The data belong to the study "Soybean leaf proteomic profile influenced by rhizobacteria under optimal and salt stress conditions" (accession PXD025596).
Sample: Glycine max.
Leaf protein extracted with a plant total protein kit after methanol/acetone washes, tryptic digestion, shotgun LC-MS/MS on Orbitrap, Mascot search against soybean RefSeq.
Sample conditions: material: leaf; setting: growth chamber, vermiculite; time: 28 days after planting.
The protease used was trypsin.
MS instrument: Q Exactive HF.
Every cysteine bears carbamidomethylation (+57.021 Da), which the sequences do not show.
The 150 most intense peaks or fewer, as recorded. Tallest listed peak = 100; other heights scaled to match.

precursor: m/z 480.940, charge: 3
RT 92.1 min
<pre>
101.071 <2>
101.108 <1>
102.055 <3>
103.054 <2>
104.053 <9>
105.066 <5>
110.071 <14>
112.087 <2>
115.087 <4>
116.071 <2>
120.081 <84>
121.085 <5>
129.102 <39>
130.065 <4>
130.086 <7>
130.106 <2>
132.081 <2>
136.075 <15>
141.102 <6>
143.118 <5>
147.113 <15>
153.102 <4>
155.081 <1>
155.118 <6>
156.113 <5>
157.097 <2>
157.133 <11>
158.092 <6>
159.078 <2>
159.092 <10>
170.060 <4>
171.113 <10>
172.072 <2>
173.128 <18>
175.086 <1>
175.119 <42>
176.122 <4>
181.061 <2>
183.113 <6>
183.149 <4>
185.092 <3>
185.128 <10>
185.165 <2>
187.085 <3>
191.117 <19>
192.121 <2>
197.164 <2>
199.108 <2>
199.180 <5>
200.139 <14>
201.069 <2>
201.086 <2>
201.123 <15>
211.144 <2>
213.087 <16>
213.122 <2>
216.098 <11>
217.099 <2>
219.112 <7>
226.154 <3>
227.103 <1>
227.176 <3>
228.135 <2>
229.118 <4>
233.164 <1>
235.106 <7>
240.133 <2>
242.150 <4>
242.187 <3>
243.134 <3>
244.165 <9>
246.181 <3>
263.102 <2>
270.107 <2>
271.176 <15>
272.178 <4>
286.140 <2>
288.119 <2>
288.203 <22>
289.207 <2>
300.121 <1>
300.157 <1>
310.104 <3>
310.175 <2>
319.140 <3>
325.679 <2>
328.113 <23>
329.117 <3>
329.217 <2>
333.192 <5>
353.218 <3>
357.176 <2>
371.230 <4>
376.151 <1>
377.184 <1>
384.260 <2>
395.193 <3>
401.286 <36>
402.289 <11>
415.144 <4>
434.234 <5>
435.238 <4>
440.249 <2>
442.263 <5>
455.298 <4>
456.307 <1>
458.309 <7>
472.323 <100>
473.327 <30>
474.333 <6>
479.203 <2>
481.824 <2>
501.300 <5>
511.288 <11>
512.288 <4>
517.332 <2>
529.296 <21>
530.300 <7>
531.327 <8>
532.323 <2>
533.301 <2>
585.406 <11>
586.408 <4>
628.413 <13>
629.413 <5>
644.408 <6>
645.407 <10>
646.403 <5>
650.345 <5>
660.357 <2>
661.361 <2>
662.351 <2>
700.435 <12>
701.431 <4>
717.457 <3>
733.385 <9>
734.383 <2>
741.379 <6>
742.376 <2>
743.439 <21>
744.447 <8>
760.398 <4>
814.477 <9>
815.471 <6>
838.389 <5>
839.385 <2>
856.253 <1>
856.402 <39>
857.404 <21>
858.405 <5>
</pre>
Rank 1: KLEASPDDIALLR - 0.99
Monoisotopic mass: 1439.7984 Da; Matched intensity: 43%; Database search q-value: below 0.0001; Neutral mass: 1439.798 Da; Order taken from the database: K1-L2, P6-D7
What each peak is:
101.108  a1
102.055  imm(E)
112.087  imm(R-NH3)
158.092  y1-NH3
175.119  y1
176.122  y1 13C
213.122  b4-NH3++
242.187  b2
270.107  internal-EAS-H2O
271.176  y2-NH3
272.178  y2-NH3 13C
288.119  internal-EAS
288.203  y2
289.207  y2 13C
300.121  internal-SPD
300.157  internal-DIA
328.113  internal-PDD
329.117  internal-PDD 13C
353.218  b3-H2O
371.230  b3
384.260  y3-NH3
401.286  y3
402.289  y3 13C
415.144  internal-SPDD
442.263  b4
455.298  y4-NH3
472.323  y4
473.327  y4 13C
474.333  y4 13C2
501.300  a5
511.288  b5-H2O
512.288  b5-H2O 13C
529.296  b5
530.300  b5 13C
585.406  y5
586.408  y5 13C
700.435  y6
741.379  b7
742.376  b7 13C
838.389  b8-H2O
839.385  b8-H2O 13C
856.402  b8
857.404  b8 13C
858.405  b8 13C2